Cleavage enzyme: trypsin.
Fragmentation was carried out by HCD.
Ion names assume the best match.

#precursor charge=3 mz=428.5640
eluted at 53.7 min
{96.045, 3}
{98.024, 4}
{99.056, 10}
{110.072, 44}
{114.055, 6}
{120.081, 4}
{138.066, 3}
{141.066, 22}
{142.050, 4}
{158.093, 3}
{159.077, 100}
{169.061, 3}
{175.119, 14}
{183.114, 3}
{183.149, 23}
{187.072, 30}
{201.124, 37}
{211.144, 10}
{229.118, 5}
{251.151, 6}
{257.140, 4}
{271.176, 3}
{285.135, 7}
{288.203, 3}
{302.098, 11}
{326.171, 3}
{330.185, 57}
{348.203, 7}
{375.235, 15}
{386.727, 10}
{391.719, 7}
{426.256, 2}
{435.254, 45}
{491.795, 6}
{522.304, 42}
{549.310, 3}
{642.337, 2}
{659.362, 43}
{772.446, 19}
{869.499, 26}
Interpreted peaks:
m/z 175.119: y1 +R
m/z 288.203: y2 +I
m/z 375.235: y3 +S
m/z 522.304: y4 +F
m/z 659.362: y5 +H
m/z 330.185: y5++
m/z 772.446: y6 +L
m/z 386.727: y6++
m/z 869.499: y7 +P
m/z 435.254: y7++
m/z 491.795: y8++ +L
m/z 549.310: y9++ +D
m/z 187.072: b2 +DA
m/z 302.098: b3 +D
m/z 158.093: y1-NH3
m/z 271.176: y2-NH3
m/z 642.337: y5-NH3
m/z 169.061: b2-H2O
m/z 159.077: a2
m/z 183.114: int SI-H2O
m/z 183.149: int LP-CO
m/z 201.124: int SI
m/z 211.144: int LP
m/z 229.118: int DL
m/z 251.151: int LH
m/z 257.140: int HF-CO
m/z 285.135: int HF
m/z 326.171: int DLP
m/z 348.203: int PLH
m/z 110.072: imm H
m/z 120.081: imm F
Hits:
  DADLPLHFSIR: 99%
Formula: C58H90N16O17
Precursor mass error: +2.5 ppm
Explained intensity: 90%
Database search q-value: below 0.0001